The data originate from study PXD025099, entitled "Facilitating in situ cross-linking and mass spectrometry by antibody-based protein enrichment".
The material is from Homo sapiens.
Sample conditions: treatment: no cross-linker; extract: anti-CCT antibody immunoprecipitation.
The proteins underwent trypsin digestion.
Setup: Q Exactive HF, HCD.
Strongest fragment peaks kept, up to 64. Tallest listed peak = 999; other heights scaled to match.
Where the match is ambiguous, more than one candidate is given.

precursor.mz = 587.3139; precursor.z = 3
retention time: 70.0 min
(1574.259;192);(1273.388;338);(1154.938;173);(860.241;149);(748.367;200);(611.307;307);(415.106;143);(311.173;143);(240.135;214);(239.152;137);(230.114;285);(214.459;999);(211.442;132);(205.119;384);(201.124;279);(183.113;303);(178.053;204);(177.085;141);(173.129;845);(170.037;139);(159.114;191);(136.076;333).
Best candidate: VTQKLEEALHKYDSV [90%]
Elemental formula: C78H126N20O26; Precursor error: +2.6 ppm; Intensity explained: 49%; Backbone bonds with an ion: 4 of 14; Protein match: Isoform 2 of Sorting nexin-18 (SNX18, Q96RF0-2); Position in protein: 610-624; Precursor neutral mass: 1758.920 Da
Annotated peaks: y2 205.119, y5 611.307, y6 748.367, b2 201.124, b2-H2O 183.113, b3-H2O 311.173, a2 173.129, internal TQ 230.114, immonium Y 136.076